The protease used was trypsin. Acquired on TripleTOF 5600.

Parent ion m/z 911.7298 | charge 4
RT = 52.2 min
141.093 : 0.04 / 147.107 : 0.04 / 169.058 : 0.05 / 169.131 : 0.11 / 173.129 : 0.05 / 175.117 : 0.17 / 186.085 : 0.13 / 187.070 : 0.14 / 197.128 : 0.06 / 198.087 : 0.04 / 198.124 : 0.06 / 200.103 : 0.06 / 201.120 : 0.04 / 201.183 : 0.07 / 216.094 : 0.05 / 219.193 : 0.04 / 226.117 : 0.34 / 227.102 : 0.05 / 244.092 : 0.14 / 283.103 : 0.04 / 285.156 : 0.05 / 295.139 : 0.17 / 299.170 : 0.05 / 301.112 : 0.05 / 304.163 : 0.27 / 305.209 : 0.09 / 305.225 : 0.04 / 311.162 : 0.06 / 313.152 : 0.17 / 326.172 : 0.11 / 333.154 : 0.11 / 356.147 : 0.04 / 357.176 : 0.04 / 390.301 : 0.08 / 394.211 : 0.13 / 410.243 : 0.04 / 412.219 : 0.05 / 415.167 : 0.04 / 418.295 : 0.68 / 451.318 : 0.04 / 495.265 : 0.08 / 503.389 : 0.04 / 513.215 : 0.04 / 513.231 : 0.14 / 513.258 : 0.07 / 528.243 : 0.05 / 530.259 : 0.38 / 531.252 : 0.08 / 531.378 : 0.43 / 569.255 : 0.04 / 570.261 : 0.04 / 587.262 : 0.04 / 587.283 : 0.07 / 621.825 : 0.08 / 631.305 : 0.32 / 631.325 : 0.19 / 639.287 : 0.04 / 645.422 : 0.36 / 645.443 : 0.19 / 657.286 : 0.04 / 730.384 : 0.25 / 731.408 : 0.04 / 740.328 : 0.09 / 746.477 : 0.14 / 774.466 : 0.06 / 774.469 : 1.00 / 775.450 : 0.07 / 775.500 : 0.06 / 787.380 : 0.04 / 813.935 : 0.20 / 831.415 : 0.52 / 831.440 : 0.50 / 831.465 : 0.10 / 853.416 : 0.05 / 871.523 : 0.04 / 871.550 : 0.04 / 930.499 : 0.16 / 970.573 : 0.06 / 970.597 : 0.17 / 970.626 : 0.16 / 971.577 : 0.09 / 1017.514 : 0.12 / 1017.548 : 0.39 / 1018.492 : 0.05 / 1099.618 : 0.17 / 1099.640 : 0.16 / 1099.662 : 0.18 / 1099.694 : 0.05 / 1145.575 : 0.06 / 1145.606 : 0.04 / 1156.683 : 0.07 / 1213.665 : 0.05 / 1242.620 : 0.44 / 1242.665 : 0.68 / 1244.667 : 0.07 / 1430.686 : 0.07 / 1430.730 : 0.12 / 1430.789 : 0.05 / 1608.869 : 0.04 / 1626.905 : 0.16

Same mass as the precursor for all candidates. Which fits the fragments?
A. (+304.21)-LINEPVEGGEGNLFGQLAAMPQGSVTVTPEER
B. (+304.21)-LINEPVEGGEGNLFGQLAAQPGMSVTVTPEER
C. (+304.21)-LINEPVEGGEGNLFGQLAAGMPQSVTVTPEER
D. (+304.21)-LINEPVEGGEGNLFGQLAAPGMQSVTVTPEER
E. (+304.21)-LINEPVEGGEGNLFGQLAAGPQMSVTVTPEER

Candidate C, (+304.21)-LINEPVEGGEGNLFGQLAAGMPQSVTVTPEER. Match counts for b and y ions: 17 for A, 17 for B, 20 for C, 18 for D and 17 for E.

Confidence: 0.99
Peak identities: 418.295 (b1), 831.415 (y7), 1242.620 (y11), 531.378 (b2), 530.259 (y4), 645.422 (b3), 631.305 (y5), 304.163 (y2), 730.384 (y6), 970.597 (b6), 295.139 (internal-PQS-H2O), 175.117 (y1), 313.152 (internal-PQS), 1099.640 (b7), 930.499 (y8), 244.092 (internal-EGG), 513.231 (y4-NH3), 1017.514 (y9), 326.172 (internal-EPV), 333.154 (internal-FGQ), 390.301 (a1), 621.825 (y11(2+)), 1430.686 (y13), 774.466 (b4), 200.103 (internal-AAG), 1145.575 (y10), 412.219 (internal-PQSV), 1213.665 (b9), 301.112 (internal-EGN), 299.170 (internal-GQL), 285.156 (internal-GNL), 357.176 (y6-NH3(2+)), 871.523 (b5), 283.103 (internal-EGN-H2O), 1608.869 (b13-H2O), 569.255 (internal-PVEGGE), 356.147 (internal-PEE), 503.389 (a2)